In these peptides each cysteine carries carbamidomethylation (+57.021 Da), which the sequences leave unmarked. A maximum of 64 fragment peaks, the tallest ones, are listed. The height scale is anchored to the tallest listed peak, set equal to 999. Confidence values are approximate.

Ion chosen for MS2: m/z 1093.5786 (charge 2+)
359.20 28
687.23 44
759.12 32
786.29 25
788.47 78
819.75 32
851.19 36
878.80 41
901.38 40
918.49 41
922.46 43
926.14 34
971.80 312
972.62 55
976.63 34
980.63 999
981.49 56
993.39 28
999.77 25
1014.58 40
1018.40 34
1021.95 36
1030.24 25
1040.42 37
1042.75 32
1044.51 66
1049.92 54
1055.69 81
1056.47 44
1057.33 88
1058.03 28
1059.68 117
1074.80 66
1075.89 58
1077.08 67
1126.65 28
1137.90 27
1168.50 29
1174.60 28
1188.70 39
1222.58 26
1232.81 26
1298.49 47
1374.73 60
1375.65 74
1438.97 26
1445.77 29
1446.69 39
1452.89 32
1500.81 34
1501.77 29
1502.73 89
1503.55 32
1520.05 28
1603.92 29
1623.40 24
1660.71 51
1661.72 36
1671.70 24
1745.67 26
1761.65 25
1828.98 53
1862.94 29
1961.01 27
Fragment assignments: 359.20 y3, 687.23 y6, 788.47 y7, 901.38 y8, 971.80 y19-H2O(2+), 980.63 y19(2+), 1059.68 y10, 1188.70 y11, 1374.73 y12, 1445.77 y13, 1502.73 y14, 1503.55 y14+i, 1603.92 y15, 1660.71 y16, 1661.72 y16+i, 1862.94 y18
Shortlist:
1. IIPTTGTGAWESALTNTLSPR (0.99)
Formula: C96H156N26O32; Explained intensity: 52%; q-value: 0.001; From protein: alanine--glyoxylate transaminase (KP509_09G093100, A0A8T2U6I7); Position in protein: 64-84; Organism: Ceratopteris richardii; Neutral mass: 2185.143 Da; Specificity: one end was not made by the enzyme

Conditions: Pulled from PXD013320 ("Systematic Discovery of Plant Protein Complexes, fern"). Sampled organism(s): Ceratopteris richardii. Experimental condition: run type: fraction series; material: frond extract; extract: native extract, size exclusion chromatography. Proteins were digested with trypsin. Mass spectrometer used: Orbitrap Fusion. MS2 resolution: low (0.5 m/z tolerance).